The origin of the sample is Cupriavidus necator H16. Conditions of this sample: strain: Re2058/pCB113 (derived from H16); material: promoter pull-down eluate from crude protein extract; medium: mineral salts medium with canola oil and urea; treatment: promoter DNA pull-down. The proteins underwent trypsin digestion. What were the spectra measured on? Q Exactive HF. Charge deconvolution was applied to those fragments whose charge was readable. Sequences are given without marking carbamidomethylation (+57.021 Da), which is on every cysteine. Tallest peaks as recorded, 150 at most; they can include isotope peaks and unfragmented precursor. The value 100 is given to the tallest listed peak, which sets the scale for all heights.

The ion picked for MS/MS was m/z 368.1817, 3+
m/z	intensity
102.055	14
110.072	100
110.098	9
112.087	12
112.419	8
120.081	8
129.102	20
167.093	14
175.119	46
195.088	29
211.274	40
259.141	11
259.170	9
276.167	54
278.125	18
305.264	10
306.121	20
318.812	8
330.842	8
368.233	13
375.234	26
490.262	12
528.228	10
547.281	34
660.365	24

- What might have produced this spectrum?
  M(ox)TGHLGDVTR (confident)

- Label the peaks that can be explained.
  110.072 [imm(H)], 112.087 [imm(R-NH3)], 167.093 [GH-CO internal], 175.119 [y1], 195.088 [GH internal], 259.141 [y2-NH3], 276.167 [y2], 375.234 [y3], 490.262 [y4], 547.281 [y5], 660.365 [y6]

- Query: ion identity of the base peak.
  m/z: 110.072 | Ion: imm(H) | Description: the immonium ion of histidine

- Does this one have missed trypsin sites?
  None.